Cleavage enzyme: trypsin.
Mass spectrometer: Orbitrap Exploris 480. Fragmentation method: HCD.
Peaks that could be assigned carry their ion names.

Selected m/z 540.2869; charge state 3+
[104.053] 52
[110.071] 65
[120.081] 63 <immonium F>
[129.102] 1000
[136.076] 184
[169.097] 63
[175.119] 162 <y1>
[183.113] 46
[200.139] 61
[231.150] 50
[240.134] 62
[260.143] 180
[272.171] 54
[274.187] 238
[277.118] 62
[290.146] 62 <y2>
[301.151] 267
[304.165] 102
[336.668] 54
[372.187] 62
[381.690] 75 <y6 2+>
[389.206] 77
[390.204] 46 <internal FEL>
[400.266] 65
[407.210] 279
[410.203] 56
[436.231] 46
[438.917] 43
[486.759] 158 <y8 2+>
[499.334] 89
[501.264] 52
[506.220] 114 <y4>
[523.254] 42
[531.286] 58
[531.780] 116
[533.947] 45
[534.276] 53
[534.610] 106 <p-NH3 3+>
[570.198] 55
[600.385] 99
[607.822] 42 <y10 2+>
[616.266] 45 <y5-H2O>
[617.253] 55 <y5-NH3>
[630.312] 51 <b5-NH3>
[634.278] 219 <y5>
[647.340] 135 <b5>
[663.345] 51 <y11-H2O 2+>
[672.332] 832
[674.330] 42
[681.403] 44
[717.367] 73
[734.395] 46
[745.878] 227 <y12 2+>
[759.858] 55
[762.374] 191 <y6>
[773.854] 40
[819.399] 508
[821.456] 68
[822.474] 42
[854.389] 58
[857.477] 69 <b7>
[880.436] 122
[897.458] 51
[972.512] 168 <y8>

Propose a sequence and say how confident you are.
1. KFELEPIKQSEDR, almost certain

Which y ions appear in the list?
y1, y2, y4, y5, y6, y8, y10 and y12.

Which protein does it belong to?
DNA topoisomerase (Amuc_0898, B2UQJ6), residues 78 to 90.